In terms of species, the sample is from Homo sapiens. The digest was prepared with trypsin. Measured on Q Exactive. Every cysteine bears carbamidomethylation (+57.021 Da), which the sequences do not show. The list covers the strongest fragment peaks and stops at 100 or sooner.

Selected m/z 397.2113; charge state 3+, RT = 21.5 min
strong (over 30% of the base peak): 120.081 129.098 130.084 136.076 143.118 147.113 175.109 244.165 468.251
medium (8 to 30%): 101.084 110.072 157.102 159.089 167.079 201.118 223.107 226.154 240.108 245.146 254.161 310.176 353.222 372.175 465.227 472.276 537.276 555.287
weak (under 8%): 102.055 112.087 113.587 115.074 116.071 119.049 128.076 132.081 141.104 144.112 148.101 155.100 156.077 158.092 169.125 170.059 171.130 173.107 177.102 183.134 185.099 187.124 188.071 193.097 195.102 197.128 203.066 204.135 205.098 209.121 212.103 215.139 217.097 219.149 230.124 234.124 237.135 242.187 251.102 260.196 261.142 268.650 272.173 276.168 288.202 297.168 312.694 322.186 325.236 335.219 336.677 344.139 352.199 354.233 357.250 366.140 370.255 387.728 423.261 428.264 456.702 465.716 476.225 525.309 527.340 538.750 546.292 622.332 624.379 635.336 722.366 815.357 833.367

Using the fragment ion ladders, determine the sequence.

Precursor m/z = 397.2113, charge = 3+, neutral mass = 1188.612 Da.

Reading the y ions from the C-terminus, with water plus a proton (19.018) as the start:
y1 147.113: +128.095 = K
y2 244.165: +97.052 = P
y3 357.250: +113.085 = L/I
y4 472.276: +115.026 = D
y5 635.336: +163.060 = Y
y6 722.366: +87.030 = S
MH+ minus the last y ion: 467.25 = residues left unassigned

For the b series, read from the N-terminus and start from a proton (1.007):
b2 254.161: +253.154 = tentatively P + R, order unknown
b4 468.251: +214.090 = tentatively D + V, order unknown
b5 555.287: +87.036 = S
b7 833.367: +278.080 = tentatively D + Y, or M + M(+15.99), order unknown
From the final b ion to the full peptide (MH+, water subtracted): 338.24 = residues left unassigned

So far the sequence reads (253.154 Da)(214.090 Da)SYDLPK, with masses in place of the unread parts. Any L could be I.

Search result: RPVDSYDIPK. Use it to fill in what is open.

Gap 253.154 -> RP (253.154)
Gap 214.090 -> VD (214.095)
The peptide's calculated mass is 1188.614 Da.

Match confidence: 99%
Peaks accounted for: 136.08 is Y immonium, 244.17 is y2, 147.11 is y1, 468.25 is b4, 254.16 is b2, 555.29 is b5, 465.23 is b8-NH3++, 226.15 is y2-H2O, 472.28 is y4, 537.28 is b5-H2O, 112.09 is R-NH3 immonium, 357.25 is y3, 325.24 is a3, 335.22 is b3-H2O, 237.14 is b2-NH3, 635.34 is y5, 722.37 is y6, 815.36 is b7-H2O, 833.37 is b7